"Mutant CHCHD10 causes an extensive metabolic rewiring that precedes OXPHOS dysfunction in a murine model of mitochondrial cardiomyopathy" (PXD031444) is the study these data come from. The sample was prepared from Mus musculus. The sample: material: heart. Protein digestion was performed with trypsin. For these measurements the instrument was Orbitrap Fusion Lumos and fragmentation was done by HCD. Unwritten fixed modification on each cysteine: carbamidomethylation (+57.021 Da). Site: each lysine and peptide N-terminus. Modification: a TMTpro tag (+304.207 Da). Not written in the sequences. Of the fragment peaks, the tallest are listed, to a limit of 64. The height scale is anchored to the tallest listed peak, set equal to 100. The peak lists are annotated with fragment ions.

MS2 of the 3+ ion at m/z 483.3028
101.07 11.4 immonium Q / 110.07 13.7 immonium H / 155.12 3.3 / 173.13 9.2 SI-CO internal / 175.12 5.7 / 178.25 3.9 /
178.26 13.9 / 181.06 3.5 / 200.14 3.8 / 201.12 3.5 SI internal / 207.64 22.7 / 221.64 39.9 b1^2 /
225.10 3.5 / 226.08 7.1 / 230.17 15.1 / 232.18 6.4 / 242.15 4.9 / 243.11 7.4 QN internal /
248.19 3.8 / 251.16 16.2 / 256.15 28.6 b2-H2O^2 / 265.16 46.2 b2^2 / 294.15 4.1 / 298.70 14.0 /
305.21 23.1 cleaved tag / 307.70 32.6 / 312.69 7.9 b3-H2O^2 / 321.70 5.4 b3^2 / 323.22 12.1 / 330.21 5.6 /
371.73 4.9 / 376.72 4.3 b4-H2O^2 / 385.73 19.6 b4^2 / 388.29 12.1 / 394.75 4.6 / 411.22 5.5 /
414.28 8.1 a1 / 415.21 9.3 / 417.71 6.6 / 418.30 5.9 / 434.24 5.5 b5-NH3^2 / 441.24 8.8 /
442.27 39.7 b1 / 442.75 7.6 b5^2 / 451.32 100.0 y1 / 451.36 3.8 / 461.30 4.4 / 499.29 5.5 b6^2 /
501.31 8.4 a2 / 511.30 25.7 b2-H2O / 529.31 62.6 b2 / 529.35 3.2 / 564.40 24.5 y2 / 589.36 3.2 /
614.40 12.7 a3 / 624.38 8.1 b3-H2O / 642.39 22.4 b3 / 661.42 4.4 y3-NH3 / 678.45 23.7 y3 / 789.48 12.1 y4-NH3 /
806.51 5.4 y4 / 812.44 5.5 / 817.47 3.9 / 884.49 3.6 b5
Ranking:
- HSIQNIK - confident
Modified residues: only the fixed ones
Formula: C52[13C]14H112N14[15N]4O17
Theoretical neutral mass: 1446.8804 Da
Precursor error: +4.3 ppm
Cleavages seen: 6 of 6
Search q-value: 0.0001
From protein: FH1/FH2 domain-containing protein 3 (Fhod3, Q76LL6)
Residues: 366-372
Protein's organism: Mus musculus
Residues the ladder does not order: none